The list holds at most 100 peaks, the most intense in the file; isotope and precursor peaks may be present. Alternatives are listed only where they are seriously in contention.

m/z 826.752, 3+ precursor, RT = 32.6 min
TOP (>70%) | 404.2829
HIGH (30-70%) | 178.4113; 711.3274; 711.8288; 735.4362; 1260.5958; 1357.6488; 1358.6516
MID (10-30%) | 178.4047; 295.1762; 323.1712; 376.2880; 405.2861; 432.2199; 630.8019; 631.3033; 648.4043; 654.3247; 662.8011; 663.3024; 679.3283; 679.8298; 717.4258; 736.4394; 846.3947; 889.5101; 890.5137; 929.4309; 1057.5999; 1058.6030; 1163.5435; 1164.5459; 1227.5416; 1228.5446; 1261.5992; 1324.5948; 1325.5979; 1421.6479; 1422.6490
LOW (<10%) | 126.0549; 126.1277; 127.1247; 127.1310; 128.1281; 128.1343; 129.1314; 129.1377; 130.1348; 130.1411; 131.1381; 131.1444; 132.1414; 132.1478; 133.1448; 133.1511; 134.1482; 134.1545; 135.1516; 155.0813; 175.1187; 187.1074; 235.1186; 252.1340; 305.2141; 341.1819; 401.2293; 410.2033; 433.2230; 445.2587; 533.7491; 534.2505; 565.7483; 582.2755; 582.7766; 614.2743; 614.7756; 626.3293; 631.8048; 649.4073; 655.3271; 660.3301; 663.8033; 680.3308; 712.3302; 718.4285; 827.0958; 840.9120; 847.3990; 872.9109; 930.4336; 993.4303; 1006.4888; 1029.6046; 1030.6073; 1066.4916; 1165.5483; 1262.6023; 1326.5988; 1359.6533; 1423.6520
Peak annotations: y1 at 175.1187 | y3 at 432.2199 | y5 at 660.3301 | y7 at 846.3947 | y8 at 993.4303 | y9++ at 565.7483 | y10 at 1227.5416 | y10++ at 614.2743 | y11 at 1324.5948 | y11++ at 662.8011 | y12 at 1421.6479 | y12++ at 711.3274 | b1 at 404.2829 | b3 at 648.4043 | b4 at 735.4362 | b6 at 889.5101 | b8 at 1057.5999 | y8-CH4SO at 929.4309 | y9-CH4SO at 1066.4916 | y9-CH4SO++ at 533.7491 | y10-CH4SO at 1163.5435 | y10-CH4SO++ at 582.2755 | y11-CH4SO at 1260.5958 | y11-CH4SO++ at 630.8019 | y12-CH4SO at 1357.6488 | y12-CH4SO++ at 679.3283 | b4-H2O at 717.4258 | a1 at 376.2880 | a8 at 1029.6046 | int. PG at 155.0813 | int. PH at 235.1186 | int. PGP at 252.1340 | int. PGPA at 323.1712 | cleaved tag at 305.2141 | tag reporter at 126.1277 | tag reporter at 127.1247 | tag reporter at 127.1310 | tag reporter at 128.1281 | tag reporter at 128.1343 | tag reporter at 129.1314 | tag reporter at 129.1377 | tag reporter at 130.1348 | tag reporter at 130.1411 | tag reporter at 131.1381 | tag reporter at 131.1444 | tag reporter at 132.1414 | tag reporter at 132.1478 | tag reporter at 133.1448 | tag reporter at 133.1511 | tag reporter at 134.1482 | tag reporter at 134.1545 | tag reporter at 135.1516 | b1 13C at 405.2861 | y3 13C at 433.2230 | y9-CH4SO++ 13C at 534.2505 | y10-CH4SO++ 13C at 582.7766 | y10++ 13C at 614.7756 | y11-CH4SO++ 13C at 631.3033 | y11-CH4SO++ 13C2 at 631.8048 | b3 13C at 649.4073 | y11++ 13C at 663.3024 | y11++ 13C2 at 663.8033 | y12-CH4SO++ 13C at 679.8298 | y12-CH4SO++ 13C2 at 680.3308 | y12++ 13C at 711.8288 | y12++ 13C2 at 712.3302 | b4-H2O 13C at 718.4285 | b4 13C at 736.4394 | y7 13C at 847.3990 | b6 13C at 890.5137 | y8-CH4SO 13C at 930.4336 | a8 13C at 1030.6073 | b8 13C at 1058.6030 | y10-CH4SO 13C at 1164.5459 | y10-CH4SO 13C2 at 1165.5483 | y10 13C at 1228.5446 | y11-CH4SO 13C at 1261.5992 | y11-CH4SO 13C2 at 1262.6023 | y11 13C at 1325.5979 | y11 13C2 at 1326.5988 | y12-CH4SO 13C at 1358.6516 | y12-CH4SO 13C2 at 1359.6533 | y12 13C at 1422.6490 | y12 13C2 at 1423.6520
Ranking:
* (+304.21)-VPFSPGPAPPPHM(+15.99)GELDQER | 99%
PTMs: a TMTpro tag on the N-terminus and oxidation on M13
Chemical formula: C104[13C]7H169N27[15N]2O33S
Bond coverage: 13 of 19
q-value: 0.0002
Organism: Homo sapiens
Precursor neutral mass: 2477.234 Da

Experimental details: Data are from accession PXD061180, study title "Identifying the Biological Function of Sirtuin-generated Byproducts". Species: Homo sapiens. Sample details: strain: HCT116; material: cell lysate; extract: soluble fraction after 48-58 °C heat gradient; multiplexed treatments: water control, O-acetyl-ADP-ribose, ADP-ribose, nicotinamide, NAD, AMP (1 mM each). The digest was prepared with trypsin. Recorded with HCD fragmentation (instrument: Orbitrap Fusion Lumos).